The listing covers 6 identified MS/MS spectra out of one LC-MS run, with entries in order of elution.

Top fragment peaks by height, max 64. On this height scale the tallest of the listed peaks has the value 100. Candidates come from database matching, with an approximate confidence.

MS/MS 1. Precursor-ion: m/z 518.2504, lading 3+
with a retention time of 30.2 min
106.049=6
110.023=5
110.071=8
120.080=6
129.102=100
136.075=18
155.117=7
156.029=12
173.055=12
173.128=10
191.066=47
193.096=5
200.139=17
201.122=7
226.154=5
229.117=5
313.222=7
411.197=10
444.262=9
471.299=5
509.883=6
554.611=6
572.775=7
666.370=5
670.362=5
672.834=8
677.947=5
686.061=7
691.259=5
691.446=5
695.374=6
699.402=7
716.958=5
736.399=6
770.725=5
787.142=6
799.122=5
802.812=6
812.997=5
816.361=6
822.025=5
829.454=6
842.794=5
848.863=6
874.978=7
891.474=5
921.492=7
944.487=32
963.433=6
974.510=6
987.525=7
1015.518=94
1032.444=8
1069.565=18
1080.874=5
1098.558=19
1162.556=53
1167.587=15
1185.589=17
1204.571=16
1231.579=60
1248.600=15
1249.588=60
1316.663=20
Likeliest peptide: AKIMKGEADAM[Oxidation]SLDG
Certainty: 99%
Next best: n/a
What each peak is: 173.055 (y2-18), 173.128 (int(SL-28)), 191.066 (y2), 200.139 (b2), 201.122 (int(SL)), 229.117 (int(LD)), 313.222 (b3), 444.262 (b4), 572.775 (b11-18^2), 672.834 (b13-18^2), 829.454 (b8), 944.487 (b9), 987.525 (a10), 1015.518 (b10), 1098.558 (b11-64), 1162.556 (b11), 1185.589 (b12-64), 1231.579 (b12-18), 1249.588 (b12)

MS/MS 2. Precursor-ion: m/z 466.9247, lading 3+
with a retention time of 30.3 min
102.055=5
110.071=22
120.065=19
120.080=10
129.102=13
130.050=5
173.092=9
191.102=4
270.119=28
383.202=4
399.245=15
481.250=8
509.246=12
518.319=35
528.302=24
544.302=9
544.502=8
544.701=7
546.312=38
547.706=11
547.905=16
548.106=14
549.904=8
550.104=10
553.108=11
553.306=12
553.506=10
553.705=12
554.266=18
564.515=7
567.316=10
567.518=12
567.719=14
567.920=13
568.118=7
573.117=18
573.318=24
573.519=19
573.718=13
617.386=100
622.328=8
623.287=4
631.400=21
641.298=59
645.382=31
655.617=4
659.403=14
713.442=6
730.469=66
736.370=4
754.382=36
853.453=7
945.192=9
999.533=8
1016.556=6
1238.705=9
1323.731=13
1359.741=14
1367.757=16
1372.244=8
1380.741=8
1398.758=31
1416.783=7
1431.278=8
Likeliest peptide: RNKFVLSGNLHGG
Certainty: 99%
Next best: n/a
What each peak is: 110.071 (imm(H)), 120.080 (imm(F)), 270.119 (y3), 383.202 (y4), 399.245 (b3), 518.319 (a4), 528.302 (b4-18), 546.312 (b4), 554.266 (y6), 617.386 (a5), 623.287 (y7-18), 641.298 (y7), 645.382 (b5), 736.370 (y8-18), 754.382 (y8), 853.453 (y9), 999.533 (b9-17), 1016.556 (b9), 1323.731 (b12), 1398.758 (precursor)

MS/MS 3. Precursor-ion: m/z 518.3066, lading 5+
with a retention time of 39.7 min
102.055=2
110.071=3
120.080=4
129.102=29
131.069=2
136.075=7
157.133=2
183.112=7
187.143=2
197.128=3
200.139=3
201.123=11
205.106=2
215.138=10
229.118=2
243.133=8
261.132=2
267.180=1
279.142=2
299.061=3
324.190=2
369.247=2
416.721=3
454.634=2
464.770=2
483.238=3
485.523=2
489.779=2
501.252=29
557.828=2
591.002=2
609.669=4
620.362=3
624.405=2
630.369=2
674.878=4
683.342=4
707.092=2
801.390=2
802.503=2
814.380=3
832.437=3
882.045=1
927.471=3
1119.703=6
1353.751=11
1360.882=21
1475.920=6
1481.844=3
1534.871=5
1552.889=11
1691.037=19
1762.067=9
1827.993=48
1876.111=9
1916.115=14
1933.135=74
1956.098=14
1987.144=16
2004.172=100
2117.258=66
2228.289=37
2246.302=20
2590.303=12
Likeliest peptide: EVLELAGNASKDLKVKRITPRHL
Certainty: 99%
Next best: n/a
What each peak is: 102.055 (a1), 110.071 (imm(H)), 187.143 (int(IT-28)), 197.128 (int(IT-18)), 201.123 (a2), 215.138 (int(IT)), 229.118 (b2), 243.133 (int(LE)), 324.190 (b3-18), 624.405 (y10^2), 802.503 (y13^2), 1119.703 (y9), 1360.882 (y11), 1475.920 (y12), 1691.037 (y14), 1762.067 (y15), 1876.111 (y16), 1916.115 (y17-17), 1933.135 (y17), 1987.144 (y18-17), 2004.172 (y18), 2117.258 (y19), 2228.289 (y20-18), 2246.302 (y20)

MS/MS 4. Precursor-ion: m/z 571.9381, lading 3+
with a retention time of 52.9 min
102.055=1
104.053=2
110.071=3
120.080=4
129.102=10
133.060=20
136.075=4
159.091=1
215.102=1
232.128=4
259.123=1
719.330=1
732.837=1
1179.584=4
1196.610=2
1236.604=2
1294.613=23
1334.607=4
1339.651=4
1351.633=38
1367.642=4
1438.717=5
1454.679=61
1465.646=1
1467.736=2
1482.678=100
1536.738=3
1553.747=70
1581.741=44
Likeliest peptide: DRQIFRFSEDGMVN
Certainty: 90%
Next best: n/a
What each peak is: 102.055 (imm(E)), 104.053 (imm(M)), 120.080 (imm(F)), 133.060 (y1), 215.102 (y2-17), 232.128 (y2), 732.837 (b12-18^2), 1179.584 (b9), 1294.613 (b10), 1334.607 (b11-17), 1351.633 (b11), 1454.679 (a12), 1465.646 (b12-17), 1482.678 (b12), 1553.747 (a13), 1581.741 (b13)

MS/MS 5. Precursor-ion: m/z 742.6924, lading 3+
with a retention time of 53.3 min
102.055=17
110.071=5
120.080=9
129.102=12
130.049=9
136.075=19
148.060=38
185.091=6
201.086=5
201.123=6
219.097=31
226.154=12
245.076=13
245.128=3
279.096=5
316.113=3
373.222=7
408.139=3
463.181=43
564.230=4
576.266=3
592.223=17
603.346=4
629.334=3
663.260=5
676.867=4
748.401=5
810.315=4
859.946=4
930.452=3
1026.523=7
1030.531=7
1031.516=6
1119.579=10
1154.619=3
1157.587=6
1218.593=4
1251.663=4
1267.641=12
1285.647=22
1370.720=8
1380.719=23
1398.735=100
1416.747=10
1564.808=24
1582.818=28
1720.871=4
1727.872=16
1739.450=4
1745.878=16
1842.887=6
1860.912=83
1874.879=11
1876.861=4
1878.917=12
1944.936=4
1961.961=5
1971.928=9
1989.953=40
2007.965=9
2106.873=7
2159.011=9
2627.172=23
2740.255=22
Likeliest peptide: FPKPPSYNVATTLPSYDEAE
Certainty: 90%
Next best: n/a
What each peak is: 102.055 (imm(E)), 120.080 (imm(F)), 130.049 (y1-18), 136.075 (imm(Y)), 148.060 (y1), 185.091 (int(PS)), 201.086 (y2-18), 219.097 (y2), 226.154 (int(PK)), 245.076 (int(DE)), 245.128 (b2), 279.096 (int(YD)), 316.113 (int(DEA)), 373.222 (b3), 408.139 (int(YDE)), 463.181 (int(PSYD)), 592.223 (int(PSYDE)), 663.260 (int(PSYDEA)), 748.401 (b14-18^2), 810.315 (y7), 1030.531 (b9), 1285.647 (b12-18), 1398.735 (b13-18), 1416.747 (b13), 1582.818 (b15-18), 1745.878 (b16-18), 1860.912 (b17-18), 1878.917 (b17), 1989.953 (b18-18), 2007.965 (b18)

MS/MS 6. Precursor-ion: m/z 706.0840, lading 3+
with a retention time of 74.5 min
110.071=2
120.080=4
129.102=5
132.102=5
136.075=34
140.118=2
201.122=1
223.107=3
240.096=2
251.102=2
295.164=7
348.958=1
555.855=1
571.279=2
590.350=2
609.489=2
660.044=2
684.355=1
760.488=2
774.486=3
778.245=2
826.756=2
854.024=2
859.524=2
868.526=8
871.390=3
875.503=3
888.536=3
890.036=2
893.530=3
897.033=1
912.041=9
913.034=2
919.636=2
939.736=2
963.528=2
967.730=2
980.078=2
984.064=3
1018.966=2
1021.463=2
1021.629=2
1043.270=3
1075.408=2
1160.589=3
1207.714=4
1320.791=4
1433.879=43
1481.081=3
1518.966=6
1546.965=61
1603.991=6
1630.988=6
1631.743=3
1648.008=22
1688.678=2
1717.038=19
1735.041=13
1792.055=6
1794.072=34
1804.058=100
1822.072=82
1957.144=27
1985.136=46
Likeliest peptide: ILRLLEPTRDLLLTSSYL
Certainty: 90%
Next best: n/a
What each peak is: 132.102 (y1), 136.075 (imm(Y)), 223.107 (int(SY-28)), 251.102 (int(SY)), 295.164 (y2), 984.064 (b17-18^2), 1207.714 (b10), 1320.791 (b11), 1433.879 (b12), 1518.966 (a13), 1546.965 (b13), 1630.988 (b14-17), 1648.008 (b14), 1717.038 (b15-18), 1735.041 (b15), 1794.072 (a16), 1804.058 (b16-18), 1822.072 (b16), 1957.144 (a17), 1985.136 (b17)

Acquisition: The sample was sourced from Bos taurus. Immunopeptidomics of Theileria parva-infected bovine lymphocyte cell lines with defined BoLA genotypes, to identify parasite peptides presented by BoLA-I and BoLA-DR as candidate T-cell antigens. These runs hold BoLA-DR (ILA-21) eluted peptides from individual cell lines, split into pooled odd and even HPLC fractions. Take into account that no protease digestion was applied to these peptides.